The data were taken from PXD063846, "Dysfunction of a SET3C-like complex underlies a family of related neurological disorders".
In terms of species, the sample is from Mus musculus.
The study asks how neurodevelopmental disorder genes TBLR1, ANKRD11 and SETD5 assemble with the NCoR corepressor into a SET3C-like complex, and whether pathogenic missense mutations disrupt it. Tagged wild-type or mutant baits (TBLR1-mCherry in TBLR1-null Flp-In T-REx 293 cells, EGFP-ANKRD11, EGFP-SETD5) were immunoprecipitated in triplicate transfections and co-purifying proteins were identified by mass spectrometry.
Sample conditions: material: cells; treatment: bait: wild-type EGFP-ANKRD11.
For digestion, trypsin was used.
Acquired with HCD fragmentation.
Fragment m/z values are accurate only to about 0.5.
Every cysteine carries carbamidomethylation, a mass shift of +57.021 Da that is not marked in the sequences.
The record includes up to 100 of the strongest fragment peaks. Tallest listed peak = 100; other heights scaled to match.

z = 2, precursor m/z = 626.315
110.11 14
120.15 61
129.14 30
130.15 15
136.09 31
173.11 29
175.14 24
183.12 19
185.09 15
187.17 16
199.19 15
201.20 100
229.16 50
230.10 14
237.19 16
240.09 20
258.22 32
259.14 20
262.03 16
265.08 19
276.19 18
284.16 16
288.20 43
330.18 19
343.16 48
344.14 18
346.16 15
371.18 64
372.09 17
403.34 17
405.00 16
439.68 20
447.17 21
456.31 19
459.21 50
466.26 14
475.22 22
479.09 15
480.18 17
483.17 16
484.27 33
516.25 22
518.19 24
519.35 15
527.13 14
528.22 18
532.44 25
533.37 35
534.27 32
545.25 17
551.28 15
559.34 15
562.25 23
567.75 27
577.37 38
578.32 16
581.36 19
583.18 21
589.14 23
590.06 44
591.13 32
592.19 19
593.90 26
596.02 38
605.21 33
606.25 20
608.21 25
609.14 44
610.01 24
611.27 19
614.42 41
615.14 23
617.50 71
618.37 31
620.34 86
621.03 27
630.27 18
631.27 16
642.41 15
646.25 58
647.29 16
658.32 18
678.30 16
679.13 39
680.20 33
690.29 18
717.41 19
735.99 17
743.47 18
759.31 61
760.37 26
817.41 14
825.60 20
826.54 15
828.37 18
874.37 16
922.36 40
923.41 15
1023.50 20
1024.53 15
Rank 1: VETYLNEN(deam)LR - 98%
Modified residues: deamidation on N8
Formula: C54H86N14O20
Share of listed intensity explained: 24%
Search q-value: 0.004
Organism: Mus musculus
Measured neutral mass: 1250.615 Da
Order taken from the database: V1-E2, N6-E7
Peaks accounted for: 175.14 y1 | 288.20 y2 | 403.34 y3 | 646.25 y5 | 759.31 y6 | 922.36 y7 | 1023.50 y8 | 229.16 b2 | 330.18 b3 | 475.22 b4-H2O | 201.20 a2 | 617.50 precursor-H2O²⁺ | 136.09 immonium Y | 647.29 y5 M+1 | 760.37 y6 M+1 | 923.41 y7 M+1 | 1024.53 y8 M+1